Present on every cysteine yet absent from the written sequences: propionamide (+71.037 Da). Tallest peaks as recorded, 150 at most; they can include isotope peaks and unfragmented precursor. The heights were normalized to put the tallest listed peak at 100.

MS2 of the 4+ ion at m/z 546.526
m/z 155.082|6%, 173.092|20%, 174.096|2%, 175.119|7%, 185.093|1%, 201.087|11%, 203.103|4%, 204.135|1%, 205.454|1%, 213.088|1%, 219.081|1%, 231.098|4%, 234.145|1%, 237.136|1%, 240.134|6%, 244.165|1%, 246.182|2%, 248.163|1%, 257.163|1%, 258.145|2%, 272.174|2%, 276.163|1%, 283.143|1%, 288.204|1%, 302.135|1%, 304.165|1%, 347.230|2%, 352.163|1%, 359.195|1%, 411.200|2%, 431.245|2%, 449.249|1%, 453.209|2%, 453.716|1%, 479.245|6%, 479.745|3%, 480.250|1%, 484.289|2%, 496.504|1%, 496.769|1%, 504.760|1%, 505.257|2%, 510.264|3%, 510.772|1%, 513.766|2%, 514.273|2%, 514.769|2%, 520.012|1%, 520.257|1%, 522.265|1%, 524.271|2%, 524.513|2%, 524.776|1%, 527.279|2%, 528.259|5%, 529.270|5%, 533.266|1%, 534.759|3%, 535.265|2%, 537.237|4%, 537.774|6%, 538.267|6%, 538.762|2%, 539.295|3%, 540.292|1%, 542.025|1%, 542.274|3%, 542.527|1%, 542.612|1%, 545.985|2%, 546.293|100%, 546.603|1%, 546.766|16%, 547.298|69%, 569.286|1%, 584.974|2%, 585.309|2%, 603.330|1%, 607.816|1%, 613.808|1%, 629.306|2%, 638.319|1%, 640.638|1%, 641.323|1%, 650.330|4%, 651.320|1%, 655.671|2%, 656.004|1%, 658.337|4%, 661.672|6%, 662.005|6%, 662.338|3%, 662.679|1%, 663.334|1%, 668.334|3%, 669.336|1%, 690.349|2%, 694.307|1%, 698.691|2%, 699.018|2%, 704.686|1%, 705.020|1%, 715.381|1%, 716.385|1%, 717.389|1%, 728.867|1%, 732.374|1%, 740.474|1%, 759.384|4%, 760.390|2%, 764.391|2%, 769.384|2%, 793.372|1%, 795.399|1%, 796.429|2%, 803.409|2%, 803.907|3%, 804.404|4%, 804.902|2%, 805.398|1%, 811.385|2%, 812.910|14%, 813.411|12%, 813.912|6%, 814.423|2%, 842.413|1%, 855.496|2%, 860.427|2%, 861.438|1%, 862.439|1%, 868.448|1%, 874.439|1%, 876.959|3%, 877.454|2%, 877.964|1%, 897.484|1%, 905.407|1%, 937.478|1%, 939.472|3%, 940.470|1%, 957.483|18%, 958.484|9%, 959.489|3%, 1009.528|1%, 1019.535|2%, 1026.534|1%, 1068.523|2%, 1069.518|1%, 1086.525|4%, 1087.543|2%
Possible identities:
1) AETEKPANQKEPTTCHTVK	confident, 99%
Elemental formula: C91H151N27O33S; Monoisotopic mass: 2182.0688 Da; Intensity explained: 40%; From protein: Probable RNA-binding protein 19 (RBM19, Q9Y4C8); Position in protein: 279-297
Peak identities:
  173.092 a2
  174.096 a2 13C
  185.093 internal TT-H2O
  201.087 b2
  203.103 internal TT
  213.088 internal ET-H2O
  231.098 internal ET
  240.134 internal EK-H2O
  246.182 y2
  257.163 internal QK
  258.145 internal EK
  283.143 internal PAN
  302.135 b3
  347.230 y3
  359.195 internal TEK
  411.200 internal PANQ
  479.245 y8++
  479.745 y8++ 13C
  480.250 y8++ 13C2
  484.289 y4
  496.504 y17++++
  534.759 y9-H2O++
  535.265 y9-H2O++ 13C
  539.295 internal PANQK
  542.025 p-H2O++++
  542.274 y14+++
  542.612 y14+++ 13C
  584.974 y15+++
  585.309 y15+++ 13C
  607.816 y10++
  613.808 b11++
  638.319 b6-H2O
  658.337 y5
  661.672 y17+++
  662.005 y17+++ 13C
  662.338 y17+++ 13C2
  668.334 internal PANQKE
  669.336 internal PANQKE 13C
  704.686 y18+++
  705.020 y18+++ 13C
  728.867 y12++
  759.384 y6
  760.390 y6 13C
  764.391 y13++
  803.907 y14-H2O++
  804.404 y14-NH3++
  804.902 y14-NH3++ 13C
  805.398 y14-NH3++ 13C2
  812.910 y14++
  813.411 y14++ 13C
  813.912 y14++ 13C2
  842.413 y7-H2O
  860.427 y7
  868.448 y15-NH3++
  876.959 y15++
  877.454 y15++ 13C
  939.472 y8-H2O
  940.470 y8-H2O 13C
  957.483 y8
  958.484 y8 13C
  959.489 y8 13C2
  1068.523 y9-H2O
  1069.518 y9-H2O 13C
  1086.525 y9

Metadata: The sample was prepared from Homo sapiens. Sample details: material: anti-Flag immunoprecipitate from whole-cell lysate; extract: Flag affinity pull-down, SDS-PAGE gel bands. For digestion, trypsin was used. Mass spectrometer: Q Exactive HF. Fragmentation method: HCD.